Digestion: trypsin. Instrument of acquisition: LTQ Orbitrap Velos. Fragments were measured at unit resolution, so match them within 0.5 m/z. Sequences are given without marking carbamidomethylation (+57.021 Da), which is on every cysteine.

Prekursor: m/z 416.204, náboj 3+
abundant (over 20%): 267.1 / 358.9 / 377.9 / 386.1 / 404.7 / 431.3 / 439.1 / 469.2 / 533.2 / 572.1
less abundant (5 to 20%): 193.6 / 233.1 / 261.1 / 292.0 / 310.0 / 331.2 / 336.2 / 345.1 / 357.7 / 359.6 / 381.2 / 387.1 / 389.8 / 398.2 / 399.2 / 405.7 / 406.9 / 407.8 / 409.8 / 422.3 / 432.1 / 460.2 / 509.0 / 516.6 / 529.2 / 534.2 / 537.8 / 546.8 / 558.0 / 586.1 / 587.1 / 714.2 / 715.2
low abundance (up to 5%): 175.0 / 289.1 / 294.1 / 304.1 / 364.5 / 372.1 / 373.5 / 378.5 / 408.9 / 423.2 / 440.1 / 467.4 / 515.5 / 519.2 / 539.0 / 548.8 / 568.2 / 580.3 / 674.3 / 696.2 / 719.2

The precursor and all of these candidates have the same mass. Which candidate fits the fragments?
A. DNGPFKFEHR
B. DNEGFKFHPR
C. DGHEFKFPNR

Chosen: C (DGHEFKFPNR). Per candidate, the matched b and y ions number 4 for A, 4 for B and 17 for C.

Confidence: 0.99
Interpreted peaks:
y1	175.0
y4 2+	267.1
y2	289.1
b3-H2O	292.0
b3	310.0
y5 2+	331.2
b6 2+	357.7
y8 3+	358.9
y9 3+	377.9
y3	386.1
y3 isotope	387.1
y6 2+	404.7
b7-H2O 2+	422.3
b7 2+	431.3
b4	439.1
b4 isotope	440.1
y7-H2O 2+	460.2
y7 2+	469.2
y4	533.2
y4 isotope	534.2
y8 2+	537.8
b5	586.1
b5 isotope	587.1
b6-H2O	696.2
b6	714.2
b6 isotope	715.2